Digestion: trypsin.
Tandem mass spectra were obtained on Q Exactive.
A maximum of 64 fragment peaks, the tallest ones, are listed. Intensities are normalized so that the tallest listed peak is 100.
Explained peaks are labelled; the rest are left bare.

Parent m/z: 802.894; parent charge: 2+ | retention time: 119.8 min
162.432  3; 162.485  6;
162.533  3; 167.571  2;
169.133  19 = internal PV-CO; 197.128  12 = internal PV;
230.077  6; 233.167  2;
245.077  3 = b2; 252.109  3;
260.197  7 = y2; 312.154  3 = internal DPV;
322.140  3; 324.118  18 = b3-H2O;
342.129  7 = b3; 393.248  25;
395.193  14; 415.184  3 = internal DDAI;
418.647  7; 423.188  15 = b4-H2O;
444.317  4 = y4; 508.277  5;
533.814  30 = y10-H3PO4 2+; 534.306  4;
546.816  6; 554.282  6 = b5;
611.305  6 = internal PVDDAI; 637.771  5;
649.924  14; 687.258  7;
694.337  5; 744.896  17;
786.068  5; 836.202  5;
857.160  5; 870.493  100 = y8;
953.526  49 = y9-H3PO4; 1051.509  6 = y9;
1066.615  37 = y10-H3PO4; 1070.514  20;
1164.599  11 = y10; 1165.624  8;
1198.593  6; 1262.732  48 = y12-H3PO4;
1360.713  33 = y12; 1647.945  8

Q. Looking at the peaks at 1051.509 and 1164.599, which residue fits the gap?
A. The gap comes to 113.090. The residue that fits is leucine or isoleucine (L/I), residue mass 113.084.

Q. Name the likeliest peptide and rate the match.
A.
- EDPVLT[Phospho]PVDDAIIK (confident)

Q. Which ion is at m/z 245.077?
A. m/z 245.077 is labelled b2, which refers to the first 2 residues (ED), charge 1+.

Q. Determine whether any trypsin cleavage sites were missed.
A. No.